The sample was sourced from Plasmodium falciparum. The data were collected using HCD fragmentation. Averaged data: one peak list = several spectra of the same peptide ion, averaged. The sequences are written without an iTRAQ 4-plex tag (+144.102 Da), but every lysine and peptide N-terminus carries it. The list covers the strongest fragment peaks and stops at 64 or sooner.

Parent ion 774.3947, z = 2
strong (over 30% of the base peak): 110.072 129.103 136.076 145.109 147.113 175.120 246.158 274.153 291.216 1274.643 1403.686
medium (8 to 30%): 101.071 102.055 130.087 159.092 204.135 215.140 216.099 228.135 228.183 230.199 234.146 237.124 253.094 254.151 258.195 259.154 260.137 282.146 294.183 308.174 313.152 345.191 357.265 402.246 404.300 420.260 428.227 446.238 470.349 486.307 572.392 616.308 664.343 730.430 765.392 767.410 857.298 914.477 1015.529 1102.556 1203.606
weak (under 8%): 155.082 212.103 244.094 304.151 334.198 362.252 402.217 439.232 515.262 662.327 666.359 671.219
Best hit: EATSTFTNITYR
Assignment confidence: 0.99
Runners-up: none found
Chemical formula: C65[13C]3H106N17[15N]O23
Calculated monoisotopic mass: 1546.7749 Da
Order taken from the database: N8-I9, T10-Y11
Peak assignments: 102.055: imm E, 136.076: imm Y, 145.109: cleaved tag, 175.120: y1, 246.158: a1, 274.153: b1, 345.191: b2, 428.227: b3-H2O, 439.232: y3, 446.238: b3, 515.262: b4-H2O, 616.308: b5-H2O, 666.359: y5, 765.392: precursor-H2O++, 767.410: y6, 914.477: y7, 1015.529: y8, 1102.556: y9, 1203.606: y10, 1274.643: y11